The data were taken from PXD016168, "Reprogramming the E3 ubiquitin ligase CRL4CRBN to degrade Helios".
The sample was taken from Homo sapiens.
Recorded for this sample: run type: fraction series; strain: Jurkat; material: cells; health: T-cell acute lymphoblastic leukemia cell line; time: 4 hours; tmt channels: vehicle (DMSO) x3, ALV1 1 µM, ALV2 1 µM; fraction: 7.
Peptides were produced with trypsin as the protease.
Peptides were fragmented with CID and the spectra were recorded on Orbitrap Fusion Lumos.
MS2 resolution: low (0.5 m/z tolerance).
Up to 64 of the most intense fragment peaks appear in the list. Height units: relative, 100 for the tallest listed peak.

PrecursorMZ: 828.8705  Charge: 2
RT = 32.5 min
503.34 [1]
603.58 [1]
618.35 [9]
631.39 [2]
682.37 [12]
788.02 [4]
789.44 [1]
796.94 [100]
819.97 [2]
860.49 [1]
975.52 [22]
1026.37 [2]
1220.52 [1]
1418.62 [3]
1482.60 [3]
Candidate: (tmt)-SWQGTADGGMM(ox)DR
How sure: 85%
Other contenders: (tmt)-SWQGTADGGM(ox)MDR (prob. 10%)
The peaks do not settle the modification site.
Calculated monoisotopic mass: 1655.7235 Da | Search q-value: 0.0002
Fragment assignments for the leading candidate: 682.37 [y6], 503.34 [b2], 631.39 [b3], 789.44 [b5], 860.49 [b6], 975.52 [b7], 1220.52 [b10], 1482.60 [b12], 819.97 [parent-H2O(2+)]